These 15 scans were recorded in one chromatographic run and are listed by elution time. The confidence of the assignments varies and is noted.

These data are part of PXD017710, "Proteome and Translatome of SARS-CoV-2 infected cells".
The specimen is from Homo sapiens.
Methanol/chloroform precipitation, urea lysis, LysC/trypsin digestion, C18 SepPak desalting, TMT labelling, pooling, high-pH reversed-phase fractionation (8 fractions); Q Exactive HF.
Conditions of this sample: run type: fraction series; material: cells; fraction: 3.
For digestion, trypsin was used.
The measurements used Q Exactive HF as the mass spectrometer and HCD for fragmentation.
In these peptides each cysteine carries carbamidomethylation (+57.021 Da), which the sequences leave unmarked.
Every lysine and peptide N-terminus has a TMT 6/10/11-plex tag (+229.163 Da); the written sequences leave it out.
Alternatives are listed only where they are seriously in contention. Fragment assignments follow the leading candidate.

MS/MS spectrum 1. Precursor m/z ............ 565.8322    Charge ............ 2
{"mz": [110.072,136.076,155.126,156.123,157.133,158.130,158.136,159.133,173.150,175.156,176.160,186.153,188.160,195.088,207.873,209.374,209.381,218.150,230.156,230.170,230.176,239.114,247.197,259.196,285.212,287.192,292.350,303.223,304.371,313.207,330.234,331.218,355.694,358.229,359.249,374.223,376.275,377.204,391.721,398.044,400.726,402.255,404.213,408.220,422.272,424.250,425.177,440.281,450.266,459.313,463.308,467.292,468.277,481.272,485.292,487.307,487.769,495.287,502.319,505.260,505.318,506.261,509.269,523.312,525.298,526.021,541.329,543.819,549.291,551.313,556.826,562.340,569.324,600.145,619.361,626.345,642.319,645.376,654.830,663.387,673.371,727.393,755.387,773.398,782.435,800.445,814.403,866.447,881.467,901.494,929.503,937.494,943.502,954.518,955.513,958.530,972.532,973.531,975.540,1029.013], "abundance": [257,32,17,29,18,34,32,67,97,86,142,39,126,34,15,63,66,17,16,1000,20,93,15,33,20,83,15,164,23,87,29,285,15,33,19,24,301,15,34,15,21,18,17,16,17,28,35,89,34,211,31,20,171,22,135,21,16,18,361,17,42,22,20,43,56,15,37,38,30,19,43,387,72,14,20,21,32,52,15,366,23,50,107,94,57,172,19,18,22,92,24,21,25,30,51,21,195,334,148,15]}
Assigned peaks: y1 +K at 376.28, y2 +E at 505.32, y3 +G at 562.34, y4 +G at 619.36, b1 +G at 287.19, b5 at 569.32, b6 +G at 626.35, b7 +E at 755.39, y1-NH3 at 359.25, y2-H2O at 487.31, b5-H2O at 551.31, a1 at 259.20, a5 at 541.33, a7 at 727.39, parent-H2O++ at 556.83, intact tag at 230.17
Ranked matches:
- GPAGGGEK, probability 65%

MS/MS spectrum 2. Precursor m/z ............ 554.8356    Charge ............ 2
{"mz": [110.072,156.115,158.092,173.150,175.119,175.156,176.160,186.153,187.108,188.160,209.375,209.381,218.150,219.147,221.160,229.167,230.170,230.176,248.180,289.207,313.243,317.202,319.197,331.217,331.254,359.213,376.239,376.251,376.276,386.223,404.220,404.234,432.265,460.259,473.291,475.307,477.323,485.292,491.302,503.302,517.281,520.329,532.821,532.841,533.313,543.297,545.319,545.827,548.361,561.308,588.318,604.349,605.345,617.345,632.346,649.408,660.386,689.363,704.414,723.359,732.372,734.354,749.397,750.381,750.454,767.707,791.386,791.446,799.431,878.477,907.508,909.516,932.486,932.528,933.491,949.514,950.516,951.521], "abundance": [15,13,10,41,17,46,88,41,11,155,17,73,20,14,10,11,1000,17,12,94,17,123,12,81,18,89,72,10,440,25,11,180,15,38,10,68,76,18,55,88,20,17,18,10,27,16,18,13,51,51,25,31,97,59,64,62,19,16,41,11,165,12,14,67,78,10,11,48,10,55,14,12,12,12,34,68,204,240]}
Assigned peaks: no assignments
Ranked matches: unassigned

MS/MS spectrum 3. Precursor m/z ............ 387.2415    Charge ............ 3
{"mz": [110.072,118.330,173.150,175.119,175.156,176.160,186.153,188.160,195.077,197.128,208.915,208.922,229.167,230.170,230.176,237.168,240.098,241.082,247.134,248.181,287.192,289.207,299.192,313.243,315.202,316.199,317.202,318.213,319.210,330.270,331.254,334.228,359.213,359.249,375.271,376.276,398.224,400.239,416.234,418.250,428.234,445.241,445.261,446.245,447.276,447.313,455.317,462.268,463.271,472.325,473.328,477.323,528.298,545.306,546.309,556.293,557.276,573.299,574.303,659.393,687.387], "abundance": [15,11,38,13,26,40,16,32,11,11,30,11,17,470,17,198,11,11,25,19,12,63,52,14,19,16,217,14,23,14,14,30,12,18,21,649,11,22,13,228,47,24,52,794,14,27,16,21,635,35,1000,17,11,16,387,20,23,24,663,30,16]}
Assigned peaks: y1 +K at 376.28, y2 +P at 473.33, y2++ at 237.17, b1 +G at 287.19, b2 +E at 416.23, b4 +GT at 574.30, b5 +L at 687.39, y1-NH3 at 359.25, y2-H2O at 455.32, b2-H2O at 398.22, b4-H2O at 556.29, a3 at 445.26, a4 at 546.31, a5 at 659.39, intact tag at 230.17
Ranked matches:
- GEGTLPK, probability 60%
- EGASLPK, probability 5%
Different peptides fit this precursor.

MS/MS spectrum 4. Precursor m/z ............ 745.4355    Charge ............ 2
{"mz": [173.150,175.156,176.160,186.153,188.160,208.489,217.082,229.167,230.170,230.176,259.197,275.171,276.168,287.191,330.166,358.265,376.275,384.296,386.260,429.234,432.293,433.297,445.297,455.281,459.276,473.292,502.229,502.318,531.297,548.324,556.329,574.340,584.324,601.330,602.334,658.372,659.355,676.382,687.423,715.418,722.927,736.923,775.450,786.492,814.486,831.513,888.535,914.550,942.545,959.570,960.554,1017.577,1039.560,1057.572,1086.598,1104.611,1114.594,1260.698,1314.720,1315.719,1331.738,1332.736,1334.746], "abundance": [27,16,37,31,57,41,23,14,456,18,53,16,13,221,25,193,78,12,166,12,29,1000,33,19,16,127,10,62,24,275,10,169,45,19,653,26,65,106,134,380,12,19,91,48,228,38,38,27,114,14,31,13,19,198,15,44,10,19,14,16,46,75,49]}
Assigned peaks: y1 +K at 376.28, y2 +G at 433.30, y3 +D at 548.32, y9++ at 602.33, b1 +G at 287.19, b5 at 658.37, b7 +QR at 942.55, b8 +D at 1057.57, b9 +G at 1114.59, y1-H2O at 358.27, y3-NH3 at 531.30, y5-H2O at 814.49, b8-H2O at 1039.56, a1 at 259.20, a7 at 914.55, a9 at 1086.60, parent-NH3++ at 736.92, intact tag at 230.17
Ranked matches:
- GRGSAQRDGK, probability 20%
- GRGSARQDGK, probability 5%
The order of two neighbouring residues is in doubt.

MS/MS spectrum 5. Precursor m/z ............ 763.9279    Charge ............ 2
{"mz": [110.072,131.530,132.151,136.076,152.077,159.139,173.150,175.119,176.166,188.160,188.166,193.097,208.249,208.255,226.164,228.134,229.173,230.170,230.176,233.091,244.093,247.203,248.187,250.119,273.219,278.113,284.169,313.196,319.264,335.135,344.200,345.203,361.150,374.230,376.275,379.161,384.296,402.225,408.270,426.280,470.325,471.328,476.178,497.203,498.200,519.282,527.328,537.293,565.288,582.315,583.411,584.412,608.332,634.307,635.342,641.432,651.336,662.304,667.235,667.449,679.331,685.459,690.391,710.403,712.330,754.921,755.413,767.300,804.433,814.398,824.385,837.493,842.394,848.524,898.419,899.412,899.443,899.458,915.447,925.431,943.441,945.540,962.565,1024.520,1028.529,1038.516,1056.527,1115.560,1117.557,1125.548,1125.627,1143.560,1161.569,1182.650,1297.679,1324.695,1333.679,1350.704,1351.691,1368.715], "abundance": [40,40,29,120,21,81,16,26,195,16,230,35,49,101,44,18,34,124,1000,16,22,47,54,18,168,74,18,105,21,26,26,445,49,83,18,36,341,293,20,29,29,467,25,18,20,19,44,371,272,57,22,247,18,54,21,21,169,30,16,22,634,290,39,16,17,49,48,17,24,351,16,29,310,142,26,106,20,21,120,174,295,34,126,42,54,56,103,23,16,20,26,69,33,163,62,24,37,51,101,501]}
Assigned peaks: no assignments
Ranked matches: unknown

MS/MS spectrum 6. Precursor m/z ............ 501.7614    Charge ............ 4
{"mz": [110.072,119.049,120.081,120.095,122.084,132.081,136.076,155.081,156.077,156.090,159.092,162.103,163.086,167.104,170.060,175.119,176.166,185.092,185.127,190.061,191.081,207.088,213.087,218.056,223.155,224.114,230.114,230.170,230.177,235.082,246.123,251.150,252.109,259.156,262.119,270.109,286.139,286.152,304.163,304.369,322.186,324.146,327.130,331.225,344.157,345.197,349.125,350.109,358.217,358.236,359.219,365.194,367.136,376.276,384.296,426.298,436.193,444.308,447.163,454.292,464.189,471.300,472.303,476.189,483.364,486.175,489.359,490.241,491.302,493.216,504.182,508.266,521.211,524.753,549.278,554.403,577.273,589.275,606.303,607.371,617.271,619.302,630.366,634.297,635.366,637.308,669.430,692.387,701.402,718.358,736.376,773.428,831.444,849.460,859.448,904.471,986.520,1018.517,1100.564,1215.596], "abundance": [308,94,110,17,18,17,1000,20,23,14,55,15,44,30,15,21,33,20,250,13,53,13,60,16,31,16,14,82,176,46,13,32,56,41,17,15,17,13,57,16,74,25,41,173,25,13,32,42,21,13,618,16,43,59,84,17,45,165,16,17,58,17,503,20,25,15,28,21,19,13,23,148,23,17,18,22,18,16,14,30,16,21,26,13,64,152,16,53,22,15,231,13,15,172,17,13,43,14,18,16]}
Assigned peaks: no assignments
Ranked matches: unassigned

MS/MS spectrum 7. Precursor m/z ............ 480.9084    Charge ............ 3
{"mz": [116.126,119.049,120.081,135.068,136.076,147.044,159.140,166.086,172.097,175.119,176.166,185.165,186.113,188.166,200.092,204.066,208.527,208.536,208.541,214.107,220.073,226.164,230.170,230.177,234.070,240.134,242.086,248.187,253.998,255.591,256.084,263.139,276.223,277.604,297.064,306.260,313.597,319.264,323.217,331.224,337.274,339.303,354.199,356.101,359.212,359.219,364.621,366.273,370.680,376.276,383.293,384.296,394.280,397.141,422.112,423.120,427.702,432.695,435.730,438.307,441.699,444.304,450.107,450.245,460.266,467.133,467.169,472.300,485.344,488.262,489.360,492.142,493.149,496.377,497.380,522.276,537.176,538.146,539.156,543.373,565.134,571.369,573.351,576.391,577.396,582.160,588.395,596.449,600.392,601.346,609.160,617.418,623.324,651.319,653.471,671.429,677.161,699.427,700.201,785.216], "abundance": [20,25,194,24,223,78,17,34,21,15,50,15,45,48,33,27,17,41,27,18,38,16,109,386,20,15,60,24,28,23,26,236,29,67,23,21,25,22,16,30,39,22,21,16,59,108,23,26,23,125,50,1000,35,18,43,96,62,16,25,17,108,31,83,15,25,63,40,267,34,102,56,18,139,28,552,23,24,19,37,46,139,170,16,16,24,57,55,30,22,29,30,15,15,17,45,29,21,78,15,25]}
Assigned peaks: no assignments
Ranked matches: unidentified

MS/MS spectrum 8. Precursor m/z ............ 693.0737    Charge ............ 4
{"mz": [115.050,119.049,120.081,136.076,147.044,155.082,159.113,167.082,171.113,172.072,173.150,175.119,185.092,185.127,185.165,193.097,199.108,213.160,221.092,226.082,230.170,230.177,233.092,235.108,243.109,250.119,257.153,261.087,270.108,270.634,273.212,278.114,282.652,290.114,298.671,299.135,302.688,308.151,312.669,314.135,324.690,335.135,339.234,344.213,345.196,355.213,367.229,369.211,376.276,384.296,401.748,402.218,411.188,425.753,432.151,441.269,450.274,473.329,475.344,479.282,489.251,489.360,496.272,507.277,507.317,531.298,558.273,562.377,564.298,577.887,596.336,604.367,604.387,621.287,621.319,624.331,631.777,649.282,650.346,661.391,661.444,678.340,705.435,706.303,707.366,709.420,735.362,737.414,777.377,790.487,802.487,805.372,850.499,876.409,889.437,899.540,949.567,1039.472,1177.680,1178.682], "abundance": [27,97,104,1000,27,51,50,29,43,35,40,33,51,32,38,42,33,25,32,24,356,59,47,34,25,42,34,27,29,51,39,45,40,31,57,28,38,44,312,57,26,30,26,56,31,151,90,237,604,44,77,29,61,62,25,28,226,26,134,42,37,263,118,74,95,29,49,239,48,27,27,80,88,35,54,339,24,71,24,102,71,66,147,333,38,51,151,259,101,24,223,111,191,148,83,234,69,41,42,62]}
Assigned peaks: no assignments
Ranked matches: not identified
Part of the spectrum fits: HEQILVLDPPTDLK (3+), giving y1 at 376.28, y2 at 489.36, b2 at 496.27, y3 at 604.39, b3 at 624.33, y4 at 705.44, b4 at 737.41, y5 at 802.49, b5 at 850.50, y6 at 899.54, b6 at 949.57, b8 at 1177.68

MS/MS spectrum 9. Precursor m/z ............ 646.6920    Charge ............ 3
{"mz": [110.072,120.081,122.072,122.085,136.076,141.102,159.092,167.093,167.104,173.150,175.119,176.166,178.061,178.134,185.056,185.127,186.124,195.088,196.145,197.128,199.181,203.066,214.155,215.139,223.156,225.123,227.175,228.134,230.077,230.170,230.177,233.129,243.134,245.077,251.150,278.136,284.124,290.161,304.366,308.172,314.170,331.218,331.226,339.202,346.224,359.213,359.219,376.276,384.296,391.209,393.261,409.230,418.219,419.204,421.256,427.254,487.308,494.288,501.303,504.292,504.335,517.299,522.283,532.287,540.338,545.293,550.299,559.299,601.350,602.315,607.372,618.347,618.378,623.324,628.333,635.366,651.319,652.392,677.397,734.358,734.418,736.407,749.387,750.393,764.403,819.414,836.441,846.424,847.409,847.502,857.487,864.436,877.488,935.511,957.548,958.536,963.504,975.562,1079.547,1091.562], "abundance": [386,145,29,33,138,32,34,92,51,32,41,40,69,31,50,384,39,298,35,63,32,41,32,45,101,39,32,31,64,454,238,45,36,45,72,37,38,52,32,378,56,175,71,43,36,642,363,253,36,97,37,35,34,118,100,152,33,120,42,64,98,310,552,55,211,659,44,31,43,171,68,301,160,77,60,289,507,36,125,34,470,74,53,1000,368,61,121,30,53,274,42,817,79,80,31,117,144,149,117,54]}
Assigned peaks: no assignments
Ranked matches: not identified

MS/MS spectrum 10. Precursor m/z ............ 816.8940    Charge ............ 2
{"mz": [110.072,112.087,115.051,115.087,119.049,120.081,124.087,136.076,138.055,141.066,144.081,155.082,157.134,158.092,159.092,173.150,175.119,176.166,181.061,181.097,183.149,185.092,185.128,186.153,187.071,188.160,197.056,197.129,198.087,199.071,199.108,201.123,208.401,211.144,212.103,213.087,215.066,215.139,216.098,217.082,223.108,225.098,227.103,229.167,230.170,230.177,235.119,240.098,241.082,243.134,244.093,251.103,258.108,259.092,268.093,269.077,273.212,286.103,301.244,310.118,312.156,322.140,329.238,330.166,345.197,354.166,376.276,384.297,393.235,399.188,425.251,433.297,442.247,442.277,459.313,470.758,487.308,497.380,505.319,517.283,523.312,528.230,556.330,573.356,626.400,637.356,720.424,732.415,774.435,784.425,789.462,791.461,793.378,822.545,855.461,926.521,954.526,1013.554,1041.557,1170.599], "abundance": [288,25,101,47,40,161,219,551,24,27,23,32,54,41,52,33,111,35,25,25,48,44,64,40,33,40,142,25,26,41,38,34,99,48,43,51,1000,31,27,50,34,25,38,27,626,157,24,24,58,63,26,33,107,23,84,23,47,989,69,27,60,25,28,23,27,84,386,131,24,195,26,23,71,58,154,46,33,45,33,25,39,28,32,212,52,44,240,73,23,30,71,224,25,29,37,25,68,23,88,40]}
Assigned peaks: no assignments
Ranked matches: no reliable match

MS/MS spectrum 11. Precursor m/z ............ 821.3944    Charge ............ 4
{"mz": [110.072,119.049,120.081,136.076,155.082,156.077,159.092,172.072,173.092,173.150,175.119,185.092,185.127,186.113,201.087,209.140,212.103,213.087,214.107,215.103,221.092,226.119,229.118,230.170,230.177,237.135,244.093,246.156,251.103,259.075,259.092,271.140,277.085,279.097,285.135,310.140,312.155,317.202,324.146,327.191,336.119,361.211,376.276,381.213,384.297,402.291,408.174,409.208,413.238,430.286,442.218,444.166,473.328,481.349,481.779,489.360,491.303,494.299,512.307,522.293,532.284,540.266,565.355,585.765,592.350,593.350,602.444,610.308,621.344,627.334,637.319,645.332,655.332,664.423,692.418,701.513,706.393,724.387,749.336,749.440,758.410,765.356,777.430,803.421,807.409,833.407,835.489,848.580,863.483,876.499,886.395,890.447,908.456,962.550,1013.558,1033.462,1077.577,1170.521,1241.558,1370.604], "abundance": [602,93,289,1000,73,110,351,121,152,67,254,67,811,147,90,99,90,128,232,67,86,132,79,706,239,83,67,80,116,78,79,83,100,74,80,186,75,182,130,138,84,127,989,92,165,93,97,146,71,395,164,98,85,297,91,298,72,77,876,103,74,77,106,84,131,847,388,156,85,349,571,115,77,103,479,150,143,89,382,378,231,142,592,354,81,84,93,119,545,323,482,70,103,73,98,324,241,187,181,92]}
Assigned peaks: no assignments
Ranked matches: unknown

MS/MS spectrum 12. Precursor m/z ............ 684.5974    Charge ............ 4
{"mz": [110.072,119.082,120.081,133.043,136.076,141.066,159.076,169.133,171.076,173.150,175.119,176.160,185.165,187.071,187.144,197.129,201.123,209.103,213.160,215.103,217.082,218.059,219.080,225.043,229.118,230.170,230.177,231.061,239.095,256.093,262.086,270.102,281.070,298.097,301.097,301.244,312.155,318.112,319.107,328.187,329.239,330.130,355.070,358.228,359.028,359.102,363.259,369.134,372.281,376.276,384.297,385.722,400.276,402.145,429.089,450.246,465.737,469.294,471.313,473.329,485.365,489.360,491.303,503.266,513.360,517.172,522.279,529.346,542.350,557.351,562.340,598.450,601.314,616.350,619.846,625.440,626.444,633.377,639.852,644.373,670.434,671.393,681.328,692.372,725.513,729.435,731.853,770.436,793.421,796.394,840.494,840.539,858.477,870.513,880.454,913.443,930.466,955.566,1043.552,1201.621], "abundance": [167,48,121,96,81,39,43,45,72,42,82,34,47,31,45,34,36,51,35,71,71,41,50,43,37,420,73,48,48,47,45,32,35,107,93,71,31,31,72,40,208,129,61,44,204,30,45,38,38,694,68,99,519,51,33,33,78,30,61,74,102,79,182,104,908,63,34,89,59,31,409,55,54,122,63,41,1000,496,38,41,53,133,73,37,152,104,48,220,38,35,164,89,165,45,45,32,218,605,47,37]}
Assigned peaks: no assignments
Ranked matches: unidentified
Part of the spectrum fits: TGDLLEVQQPVDLGALR (3+), giving y1 at 175.12, b3 at 503.27, y5 at 529.35, b4 at 616.35, y6 at 644.37, b5 at 729.44, y8 at 840.49, b6 at 858.48

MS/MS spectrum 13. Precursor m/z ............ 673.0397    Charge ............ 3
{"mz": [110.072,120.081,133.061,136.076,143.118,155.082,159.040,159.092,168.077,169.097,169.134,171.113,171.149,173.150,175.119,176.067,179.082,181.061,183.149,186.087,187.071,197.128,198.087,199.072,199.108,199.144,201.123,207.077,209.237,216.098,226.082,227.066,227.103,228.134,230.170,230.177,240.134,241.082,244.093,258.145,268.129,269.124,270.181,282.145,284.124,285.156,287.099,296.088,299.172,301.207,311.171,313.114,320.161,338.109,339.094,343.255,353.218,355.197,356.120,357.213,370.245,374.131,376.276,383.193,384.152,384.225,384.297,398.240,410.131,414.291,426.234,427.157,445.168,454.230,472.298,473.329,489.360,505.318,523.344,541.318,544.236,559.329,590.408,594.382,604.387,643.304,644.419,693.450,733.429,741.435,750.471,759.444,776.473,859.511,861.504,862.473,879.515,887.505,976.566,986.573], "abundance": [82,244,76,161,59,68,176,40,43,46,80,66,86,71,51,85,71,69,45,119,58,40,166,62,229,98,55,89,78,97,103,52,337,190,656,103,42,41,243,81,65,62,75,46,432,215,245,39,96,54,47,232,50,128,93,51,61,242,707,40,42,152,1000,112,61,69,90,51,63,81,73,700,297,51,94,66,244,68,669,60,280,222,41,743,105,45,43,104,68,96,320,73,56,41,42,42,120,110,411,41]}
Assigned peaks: no assignments
Ranked matches: unidentified

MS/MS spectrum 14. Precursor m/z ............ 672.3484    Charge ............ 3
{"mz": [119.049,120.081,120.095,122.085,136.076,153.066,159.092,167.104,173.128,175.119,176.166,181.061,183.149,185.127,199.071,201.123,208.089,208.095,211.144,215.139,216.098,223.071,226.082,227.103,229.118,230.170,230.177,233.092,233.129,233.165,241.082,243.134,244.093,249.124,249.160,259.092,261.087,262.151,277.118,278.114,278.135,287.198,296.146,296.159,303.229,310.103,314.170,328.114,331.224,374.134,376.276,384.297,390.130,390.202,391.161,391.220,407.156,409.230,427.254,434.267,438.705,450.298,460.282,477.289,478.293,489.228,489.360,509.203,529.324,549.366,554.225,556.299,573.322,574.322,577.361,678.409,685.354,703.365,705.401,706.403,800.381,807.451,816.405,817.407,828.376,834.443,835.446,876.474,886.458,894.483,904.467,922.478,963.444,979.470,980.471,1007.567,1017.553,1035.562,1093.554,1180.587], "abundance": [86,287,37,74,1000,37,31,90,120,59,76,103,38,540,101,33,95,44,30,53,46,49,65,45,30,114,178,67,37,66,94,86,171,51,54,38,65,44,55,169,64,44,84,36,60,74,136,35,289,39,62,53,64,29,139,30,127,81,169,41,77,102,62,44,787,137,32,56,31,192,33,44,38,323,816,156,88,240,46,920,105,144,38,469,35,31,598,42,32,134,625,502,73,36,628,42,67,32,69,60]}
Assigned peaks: no assignments
Ranked matches: no peptide assigned

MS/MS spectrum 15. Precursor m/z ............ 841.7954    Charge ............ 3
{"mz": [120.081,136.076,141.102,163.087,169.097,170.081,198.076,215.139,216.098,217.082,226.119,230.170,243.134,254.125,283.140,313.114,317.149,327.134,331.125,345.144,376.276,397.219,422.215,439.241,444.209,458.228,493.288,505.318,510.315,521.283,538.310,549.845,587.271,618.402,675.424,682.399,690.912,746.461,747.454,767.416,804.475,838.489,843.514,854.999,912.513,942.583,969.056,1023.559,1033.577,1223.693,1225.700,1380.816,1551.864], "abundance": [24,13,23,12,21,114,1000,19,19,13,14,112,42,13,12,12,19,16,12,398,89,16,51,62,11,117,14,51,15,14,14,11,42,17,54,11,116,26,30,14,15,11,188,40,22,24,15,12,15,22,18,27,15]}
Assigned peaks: y1 +K at 376.28, y4 +LEG at 675.42, y5 +A at 746.46, y6 +P at 843.51, b10++ at 767.42, immonium Y at 136.08, intact tag at 230.17
Ranked matches:
- ELRSYQWEVIM[Oxidation]PALEGK, probability 75%